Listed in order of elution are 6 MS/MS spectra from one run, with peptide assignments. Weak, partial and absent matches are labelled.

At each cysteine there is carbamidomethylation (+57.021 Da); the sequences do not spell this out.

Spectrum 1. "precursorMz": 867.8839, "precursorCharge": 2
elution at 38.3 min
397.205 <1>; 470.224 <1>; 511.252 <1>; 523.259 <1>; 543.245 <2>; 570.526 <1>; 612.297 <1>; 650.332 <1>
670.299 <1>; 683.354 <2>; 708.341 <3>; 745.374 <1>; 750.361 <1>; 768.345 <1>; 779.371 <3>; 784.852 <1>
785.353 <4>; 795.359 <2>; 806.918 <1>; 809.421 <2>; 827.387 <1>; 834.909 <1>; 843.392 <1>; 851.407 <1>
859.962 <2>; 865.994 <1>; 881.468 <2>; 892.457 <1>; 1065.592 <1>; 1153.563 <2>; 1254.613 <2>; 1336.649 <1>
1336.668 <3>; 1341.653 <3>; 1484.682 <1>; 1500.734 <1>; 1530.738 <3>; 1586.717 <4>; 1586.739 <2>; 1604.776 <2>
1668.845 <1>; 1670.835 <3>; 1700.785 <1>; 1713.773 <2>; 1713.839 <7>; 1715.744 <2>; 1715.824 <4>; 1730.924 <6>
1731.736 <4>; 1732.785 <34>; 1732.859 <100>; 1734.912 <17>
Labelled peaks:
* 523.259 = y5
* 708.341 = y7
* 779.371 = y8
* 892.457 = y9
* 1153.563 = y12
* 1254.613 = y13
* 1341.653 = y14
* 511.252 = y10-H2O^2+
* 785.353 = y16-H2O^2+
Top hit: M[+15.9949]DMSTGGFLAGQMGSTK
Confidence: low, 50%
Alternative assignments: MDM[+15.9949]STGGFLAGQMGSTK [low, 40%]
The site of the modification is ambiguous.

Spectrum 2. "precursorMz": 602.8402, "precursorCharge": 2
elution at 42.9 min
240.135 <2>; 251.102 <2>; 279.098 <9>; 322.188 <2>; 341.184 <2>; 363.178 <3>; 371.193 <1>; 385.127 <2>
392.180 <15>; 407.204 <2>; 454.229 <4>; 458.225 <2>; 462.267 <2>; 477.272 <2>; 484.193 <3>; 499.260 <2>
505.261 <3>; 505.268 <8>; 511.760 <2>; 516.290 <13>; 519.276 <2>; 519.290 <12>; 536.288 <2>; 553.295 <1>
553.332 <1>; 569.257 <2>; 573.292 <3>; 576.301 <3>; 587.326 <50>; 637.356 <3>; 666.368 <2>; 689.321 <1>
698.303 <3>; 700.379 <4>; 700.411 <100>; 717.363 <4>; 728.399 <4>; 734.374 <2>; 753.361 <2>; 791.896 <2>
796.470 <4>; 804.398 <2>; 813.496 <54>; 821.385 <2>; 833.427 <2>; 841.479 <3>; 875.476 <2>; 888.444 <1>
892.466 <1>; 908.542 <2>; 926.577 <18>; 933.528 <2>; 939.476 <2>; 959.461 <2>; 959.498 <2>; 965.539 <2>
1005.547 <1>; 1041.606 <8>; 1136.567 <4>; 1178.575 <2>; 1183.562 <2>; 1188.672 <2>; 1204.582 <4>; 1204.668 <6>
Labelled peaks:
* 516.290 = y4
* 587.326 = y5
* 700.411 = y6
* 813.496 = y7
* 926.577 = y8
* 1041.606 = y9
* 279.098 = b2
* 392.180 = b3
* 505.268 = b4
* 499.260 = y4-NH3
* 796.470 = y7-NH3
* 251.102 = a2
* 477.272 = a4
* 1204.668 = prec
Top hit: YDIILANINR
Confidence: very high, 99%
Modified residues: none
Precursor mass error: +3.9 ppm
Cleavages seen: 6 of 9
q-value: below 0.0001
Residues the ladder does not order: N7-R10

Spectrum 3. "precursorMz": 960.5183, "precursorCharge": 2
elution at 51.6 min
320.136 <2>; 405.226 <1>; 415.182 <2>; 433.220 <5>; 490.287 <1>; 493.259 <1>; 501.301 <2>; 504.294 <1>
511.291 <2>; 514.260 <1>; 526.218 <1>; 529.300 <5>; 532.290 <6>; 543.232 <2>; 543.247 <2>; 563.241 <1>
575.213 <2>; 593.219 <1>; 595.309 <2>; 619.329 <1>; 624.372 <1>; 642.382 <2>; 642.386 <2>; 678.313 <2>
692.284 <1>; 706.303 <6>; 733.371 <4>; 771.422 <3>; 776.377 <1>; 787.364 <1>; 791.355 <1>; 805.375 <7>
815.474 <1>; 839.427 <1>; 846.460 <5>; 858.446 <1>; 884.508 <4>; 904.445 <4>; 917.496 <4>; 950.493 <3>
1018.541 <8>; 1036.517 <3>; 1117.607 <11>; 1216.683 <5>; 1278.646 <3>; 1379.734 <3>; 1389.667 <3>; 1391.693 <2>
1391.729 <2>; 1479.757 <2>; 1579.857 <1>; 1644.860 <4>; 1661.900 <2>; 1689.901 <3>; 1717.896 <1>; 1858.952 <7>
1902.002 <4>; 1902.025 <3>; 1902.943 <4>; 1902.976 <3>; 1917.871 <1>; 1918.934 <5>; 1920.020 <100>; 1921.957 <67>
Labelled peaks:
* 493.259 = y5
* 1036.517 = y10
* 1278.646 = y12
* 1391.729 = y13
* 529.300 = b5
* 642.382 = b6
* 771.422 = b7
* 884.508 = b8
* 1717.896 = y16-NH3
* 511.291 = b5-H2O
* 624.372 = b6-H2O
* 501.301 = a5
* 1920.020 = prec
Top hit: GKETIIELSDDILTSASK
Confidence: high, 90%
Modified residues: none
Precursor mass error: +6.3 ppm
Cleavages seen: 5 of 17
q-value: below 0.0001
Residues the ladder does not order: G1-I5, S9-L13, T14-K18
Apparently also in the isolation window: IEGDQYVVTAINETLEK, 2+, precursor 961.49. Ions: b4 415.182, y4 490.287, y5 619.329, b6 706.303, y6 733.371, b7 805.375, y7 846.460, b8 904.445, y8 917.496, y9 1018.541, y10 1117.607, y11 1216.683, y12 1379.734

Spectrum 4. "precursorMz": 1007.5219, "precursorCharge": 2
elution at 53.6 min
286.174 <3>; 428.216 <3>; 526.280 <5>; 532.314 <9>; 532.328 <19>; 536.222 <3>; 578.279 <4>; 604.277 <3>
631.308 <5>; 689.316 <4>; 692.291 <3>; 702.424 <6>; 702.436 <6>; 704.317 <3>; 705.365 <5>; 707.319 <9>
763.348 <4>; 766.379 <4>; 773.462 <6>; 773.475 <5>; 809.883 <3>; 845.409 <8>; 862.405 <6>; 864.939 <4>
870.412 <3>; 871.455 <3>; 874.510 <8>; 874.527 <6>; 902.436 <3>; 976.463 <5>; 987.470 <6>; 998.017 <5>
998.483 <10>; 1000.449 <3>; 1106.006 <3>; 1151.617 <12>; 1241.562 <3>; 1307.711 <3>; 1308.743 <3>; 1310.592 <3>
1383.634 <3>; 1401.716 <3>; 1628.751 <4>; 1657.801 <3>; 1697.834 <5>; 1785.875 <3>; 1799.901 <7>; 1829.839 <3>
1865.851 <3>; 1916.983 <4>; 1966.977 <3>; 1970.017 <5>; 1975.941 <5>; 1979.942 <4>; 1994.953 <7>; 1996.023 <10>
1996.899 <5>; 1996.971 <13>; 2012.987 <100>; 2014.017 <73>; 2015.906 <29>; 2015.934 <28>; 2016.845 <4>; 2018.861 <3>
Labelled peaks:
* 532.328 = y4
* 702.424 = y6
* 773.462 = y7
* 874.510 = y8
* 1151.617 = y10
* 1307.711 = y12
* 864.939 = y15^2+
* 1799.901 = y16
* 286.174 = b3
* 578.279 = b5
* 707.319 = b6
* 1241.562 = b11
* 689.316 = b6-H2O
* 845.409 = b8-H2O
* 2014.017 = prec
Top hit: TIAYEEGVNYTAGLPFIR
Confidence: very high, 99%
Modified residues: none
Precursor mass error: +4.2 ppm
Cleavages seen: 9 of 17
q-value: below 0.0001
Residues the ladder does not order: T1-I2, Y4-E5, G7-V8, N9-Y10, G13-L14, P15-R18

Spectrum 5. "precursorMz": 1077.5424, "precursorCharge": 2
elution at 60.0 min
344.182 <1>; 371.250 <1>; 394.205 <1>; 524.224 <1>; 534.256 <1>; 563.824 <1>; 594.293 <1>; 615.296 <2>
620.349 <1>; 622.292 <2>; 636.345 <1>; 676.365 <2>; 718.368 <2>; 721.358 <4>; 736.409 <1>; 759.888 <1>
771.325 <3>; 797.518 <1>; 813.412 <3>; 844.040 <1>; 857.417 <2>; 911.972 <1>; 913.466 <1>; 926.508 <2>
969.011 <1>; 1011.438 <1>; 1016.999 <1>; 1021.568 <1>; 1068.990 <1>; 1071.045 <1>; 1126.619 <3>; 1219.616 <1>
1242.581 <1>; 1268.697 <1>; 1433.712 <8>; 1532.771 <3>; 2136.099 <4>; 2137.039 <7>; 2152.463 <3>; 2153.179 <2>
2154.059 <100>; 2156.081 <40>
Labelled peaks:
* 636.345 = y5
* 1433.712 = y12
* 1532.771 = y13
* 622.292 = b5
* 721.358 = b6
* 718.368 = y6-NH3
* 594.293 = a5
* 2154.059 = prec
Top hit: YMDLVVPQDNMIVLDFNK
Confidence: low, 60%

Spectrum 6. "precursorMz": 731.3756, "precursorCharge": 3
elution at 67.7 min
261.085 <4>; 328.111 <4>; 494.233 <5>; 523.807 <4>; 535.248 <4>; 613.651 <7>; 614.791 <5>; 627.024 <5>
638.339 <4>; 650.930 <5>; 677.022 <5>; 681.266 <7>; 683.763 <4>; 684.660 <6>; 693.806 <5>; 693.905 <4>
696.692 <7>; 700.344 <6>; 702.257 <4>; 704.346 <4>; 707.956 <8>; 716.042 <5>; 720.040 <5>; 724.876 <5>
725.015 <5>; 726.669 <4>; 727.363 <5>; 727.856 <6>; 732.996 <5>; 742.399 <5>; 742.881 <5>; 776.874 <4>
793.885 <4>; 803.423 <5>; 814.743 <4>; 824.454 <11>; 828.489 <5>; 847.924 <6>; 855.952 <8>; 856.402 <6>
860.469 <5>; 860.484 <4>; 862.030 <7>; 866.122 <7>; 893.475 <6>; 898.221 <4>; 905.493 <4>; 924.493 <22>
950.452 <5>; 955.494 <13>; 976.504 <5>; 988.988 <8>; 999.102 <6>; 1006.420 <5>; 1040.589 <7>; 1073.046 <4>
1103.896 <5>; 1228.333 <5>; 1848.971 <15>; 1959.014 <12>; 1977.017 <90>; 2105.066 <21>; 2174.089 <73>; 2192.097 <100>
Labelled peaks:
* 803.423 = y6
* 824.454 = y13^2+
* 924.493 = y15^2+
* 1977.017 = y16
* 2105.066 = y17
* 742.399 = y12-NH3^2+
* 1959.014 = y16-H2O
* 328.111 = b3-NH3
* 2192.097 = prec
Top hit: SQEEAFDEVIKIWELVEK
Confidence: high, 90%
Modified residues: none
Precursor mass error: +0.0 ppm
Cleavages seen: 5 of 17
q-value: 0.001
Residues the ladder does not order: E4-A5, F6-I12, W13-K18

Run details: organism=Chryseobacterium nematophagum. Conditions of this sample: material: culture supernatant (secreted proteins); time: overnight culture; extract: TCA precipitation. Enzyme: trypsin. For these measurements the instrument was timsTOF HT.